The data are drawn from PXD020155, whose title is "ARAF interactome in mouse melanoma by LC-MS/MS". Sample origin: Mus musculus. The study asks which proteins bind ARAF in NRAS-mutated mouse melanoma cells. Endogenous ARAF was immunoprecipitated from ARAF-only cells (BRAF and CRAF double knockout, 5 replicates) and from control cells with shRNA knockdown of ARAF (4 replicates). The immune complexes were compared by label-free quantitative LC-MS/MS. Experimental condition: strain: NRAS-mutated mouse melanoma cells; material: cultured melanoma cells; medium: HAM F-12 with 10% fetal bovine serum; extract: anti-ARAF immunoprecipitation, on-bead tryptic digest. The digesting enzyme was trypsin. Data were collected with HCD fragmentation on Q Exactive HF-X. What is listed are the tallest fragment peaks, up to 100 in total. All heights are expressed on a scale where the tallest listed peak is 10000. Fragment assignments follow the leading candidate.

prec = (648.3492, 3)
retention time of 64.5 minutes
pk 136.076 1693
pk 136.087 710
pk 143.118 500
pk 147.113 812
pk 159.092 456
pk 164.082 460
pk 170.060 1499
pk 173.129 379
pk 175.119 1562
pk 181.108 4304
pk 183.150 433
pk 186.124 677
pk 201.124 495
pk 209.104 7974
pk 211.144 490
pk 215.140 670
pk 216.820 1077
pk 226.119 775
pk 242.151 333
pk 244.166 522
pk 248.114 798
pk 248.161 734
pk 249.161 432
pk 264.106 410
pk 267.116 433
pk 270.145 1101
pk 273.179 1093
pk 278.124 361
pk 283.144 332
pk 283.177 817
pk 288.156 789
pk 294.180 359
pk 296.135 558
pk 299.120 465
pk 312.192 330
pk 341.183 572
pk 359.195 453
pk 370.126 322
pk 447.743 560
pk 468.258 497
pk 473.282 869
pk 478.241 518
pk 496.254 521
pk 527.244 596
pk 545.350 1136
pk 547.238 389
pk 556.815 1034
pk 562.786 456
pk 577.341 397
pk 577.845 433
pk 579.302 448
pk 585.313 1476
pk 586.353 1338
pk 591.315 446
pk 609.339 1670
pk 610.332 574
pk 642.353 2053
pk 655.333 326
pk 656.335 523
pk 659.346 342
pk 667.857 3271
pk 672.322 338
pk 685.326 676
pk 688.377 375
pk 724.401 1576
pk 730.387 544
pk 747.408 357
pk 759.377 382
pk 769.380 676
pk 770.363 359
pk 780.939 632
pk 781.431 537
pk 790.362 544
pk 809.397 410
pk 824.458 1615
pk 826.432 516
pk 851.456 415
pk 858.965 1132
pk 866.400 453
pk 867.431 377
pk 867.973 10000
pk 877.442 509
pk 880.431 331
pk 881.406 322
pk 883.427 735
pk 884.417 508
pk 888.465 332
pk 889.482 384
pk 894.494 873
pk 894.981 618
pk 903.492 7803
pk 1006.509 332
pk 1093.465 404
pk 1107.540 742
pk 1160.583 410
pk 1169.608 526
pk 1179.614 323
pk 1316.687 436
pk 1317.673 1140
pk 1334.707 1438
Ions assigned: 173.129: int. SI-CO | 175.119: y1 | 181.108: a2 | 183.150: int. LP-CO | 201.124: int. SI | 209.104: b2 | 211.144: int. LP | 215.140: int. IT | 270.145: int. SSI-H2O | 273.179: y4 2+ | 278.124: b3-H2O | 288.156: int. SSI | 294.180: int. PIT-H2O | 296.135: b3 | 312.192: int. PIT | 359.195: int. ASSI | 447.743: y7 2+ | 468.258: a5 | 478.241: b5-H2O | 496.254: b5 | 545.350: y4 | 562.786: y9 2+ | 609.339: b6 | 610.332: y10-H2O 2+ | 642.353: precursor-H2O 3+ | 659.346: y11-NH3 2+ | 667.857: y11 2+ | 688.377: b7-H2O | 724.401: y12 2+ | 730.387: y6-NH3 | 747.408: y6 | 780.939: y13 2+ | 824.458: y14 2+ | 858.965: y15-H2O 2+ | 867.973: y15 2+ | 877.442: y7-NH3 | 894.981: y16-NH3 2+ | 903.492: y16 2+ | 1107.540: y9-NH3 | 1316.687: y11-H2O | 1317.673: y11-NH3 | 1334.707: y11
Proposed peptide: HASSILPITEFSDITRR (prob. 0.99)
Chemical formula: C85H139N25O27
Calculated monoisotopic mass: 1942.0272 Da
Error: -0.7 ppm
From protein: Lamina-associated polypeptide 2, isoforms beta/delta/epsilon/gamma (Tmpo, Q61029)
Protein positions: 303-319
Measured neutral mass: 1942.026 Da
Order not shown by the fragments: P7-I8, T9-E10, S12-D13, I14-R16